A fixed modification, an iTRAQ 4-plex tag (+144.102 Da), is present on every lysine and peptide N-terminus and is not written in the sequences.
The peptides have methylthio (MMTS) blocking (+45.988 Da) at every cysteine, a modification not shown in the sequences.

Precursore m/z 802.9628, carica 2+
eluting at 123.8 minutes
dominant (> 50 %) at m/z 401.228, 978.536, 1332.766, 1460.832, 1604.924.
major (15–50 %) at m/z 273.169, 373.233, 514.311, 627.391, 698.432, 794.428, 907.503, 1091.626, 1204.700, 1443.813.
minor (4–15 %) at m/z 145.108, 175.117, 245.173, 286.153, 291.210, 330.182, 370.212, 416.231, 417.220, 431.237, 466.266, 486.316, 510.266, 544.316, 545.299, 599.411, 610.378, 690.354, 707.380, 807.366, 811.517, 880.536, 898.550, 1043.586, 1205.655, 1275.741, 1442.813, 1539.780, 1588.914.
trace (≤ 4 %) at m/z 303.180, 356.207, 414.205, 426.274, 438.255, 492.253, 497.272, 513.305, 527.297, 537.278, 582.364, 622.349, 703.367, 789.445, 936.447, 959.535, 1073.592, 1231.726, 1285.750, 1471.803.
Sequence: QGALLALSYLGAQR
Assignment confidence: 99%
Other candidates: none close
Chemical formula: C69[13C]3H121N20[15N]O20
Theoretical neutral mass: 1603.9168 Da
Precursor error: -3.6 ppm
Share of listed intensity explained: 73%
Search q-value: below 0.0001
Protein's organism: Acidithiobacillus ferrooxidans
Measured neutral mass: 1603.911 Da
Fragment ions: 145.11 tag ion, 175.12 y1, 245.17 a1, 273.17 b1, 286.15 y2-NH3, 303.18 y2, 356.21 y3-H2O, 370.21 internal LGAQ, 373.23 a3, 401.23 b3, 414.21 y4-NH3, 431.24 y4, 486.32 a4, 514.31 b4, 527.30 y5-NH3, 544.32 y5, 610.38 b5-NH3, 627.39 b5, 690.35 y6-NH3, 698.43 b6, 707.38 y6, 794.43 y7, 811.52 b7, 880.54 b8-H2O, 898.55 b8, 907.50 y8, 978.54 y9, 1091.63 y10, 1204.70 y11, 1231.73 b11, 1275.74 y12, 1332.77 y13, 1604.92 p

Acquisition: Material from Acidithiobacillus ferrooxidans ATCC 53993 was analysed. Sample details: strain: ATCC 53993; material: cells; itraq mix: control (114), adapted to 100 mM CdSO4 (115), 60 min shock in 75 mM CdSO4 (116). The sample was digested using trypsin. The instrument was TripleTOF 5600.